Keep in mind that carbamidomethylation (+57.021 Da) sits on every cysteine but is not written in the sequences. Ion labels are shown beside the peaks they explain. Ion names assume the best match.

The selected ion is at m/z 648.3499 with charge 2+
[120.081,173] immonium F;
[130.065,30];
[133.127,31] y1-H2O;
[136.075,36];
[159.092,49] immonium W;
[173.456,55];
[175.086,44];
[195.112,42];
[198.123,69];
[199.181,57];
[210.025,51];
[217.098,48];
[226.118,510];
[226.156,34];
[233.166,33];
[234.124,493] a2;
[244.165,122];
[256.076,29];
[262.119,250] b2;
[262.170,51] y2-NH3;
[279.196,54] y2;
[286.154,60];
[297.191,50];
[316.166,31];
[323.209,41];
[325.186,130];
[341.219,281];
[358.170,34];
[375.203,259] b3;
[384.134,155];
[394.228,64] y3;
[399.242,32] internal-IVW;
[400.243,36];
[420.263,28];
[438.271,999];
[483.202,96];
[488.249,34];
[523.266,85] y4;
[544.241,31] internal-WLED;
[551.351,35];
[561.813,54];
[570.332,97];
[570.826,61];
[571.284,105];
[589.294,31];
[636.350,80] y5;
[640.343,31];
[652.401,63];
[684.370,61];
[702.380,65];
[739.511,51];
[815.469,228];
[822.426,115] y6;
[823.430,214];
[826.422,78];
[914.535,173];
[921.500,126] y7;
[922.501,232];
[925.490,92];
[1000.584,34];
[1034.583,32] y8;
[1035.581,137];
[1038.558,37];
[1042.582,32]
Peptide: NFIVWLEDQK[Label:2H(4)]
Match confidence: 0.99
Other candidates: n/a
Theoretical neutral mass: 1294.6859 Da
Precursor mass error: -0.5 ppm
Matched intensity: 28%
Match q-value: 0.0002
Organism: Homo sapiens
Neutral mass: 1294.685 Da
Residues whose order the peaks leave open: N1-F2, Q9-K10

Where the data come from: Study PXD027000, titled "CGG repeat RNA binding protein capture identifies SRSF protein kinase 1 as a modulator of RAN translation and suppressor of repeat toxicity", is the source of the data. Sample source (organism): Homo sapiens. The sample: strain: HEK293T; material: cells; extract: FLAG pull-down of PP7-tagged RNA. Proteins were digested with trypsin. Fragmentation: HCD; instrument: Orbitrap Fusion.